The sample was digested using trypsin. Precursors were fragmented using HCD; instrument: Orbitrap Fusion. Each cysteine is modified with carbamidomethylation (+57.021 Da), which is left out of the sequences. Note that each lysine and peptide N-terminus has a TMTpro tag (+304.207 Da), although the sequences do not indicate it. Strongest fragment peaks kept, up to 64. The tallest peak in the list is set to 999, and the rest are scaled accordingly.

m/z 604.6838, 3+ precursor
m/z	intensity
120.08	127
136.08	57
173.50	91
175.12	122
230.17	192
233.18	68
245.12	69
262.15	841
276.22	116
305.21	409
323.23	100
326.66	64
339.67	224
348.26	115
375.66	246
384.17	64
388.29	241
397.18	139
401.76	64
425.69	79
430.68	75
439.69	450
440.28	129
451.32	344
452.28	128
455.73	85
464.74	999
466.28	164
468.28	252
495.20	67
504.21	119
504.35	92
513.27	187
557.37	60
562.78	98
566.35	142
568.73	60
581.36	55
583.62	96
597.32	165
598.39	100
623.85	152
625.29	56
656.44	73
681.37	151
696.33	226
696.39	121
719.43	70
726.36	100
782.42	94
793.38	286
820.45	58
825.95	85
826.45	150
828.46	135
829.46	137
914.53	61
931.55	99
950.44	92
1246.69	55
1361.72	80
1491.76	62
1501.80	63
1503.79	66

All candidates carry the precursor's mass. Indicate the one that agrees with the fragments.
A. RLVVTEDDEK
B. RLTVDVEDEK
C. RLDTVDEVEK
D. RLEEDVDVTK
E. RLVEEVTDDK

The answer is E.

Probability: 99%
Peak assignments:
451.32,y1
566.35,y2
681.37,y3
782.42,y4
401.76,b4^2
931.55,b5
466.28,b5^2
1246.69,b8
623.85,b8^2
1361.72,b9
557.37,b2-NH3
656.44,b3-NH3
914.53,b5-NH3
305.21,cleaved tag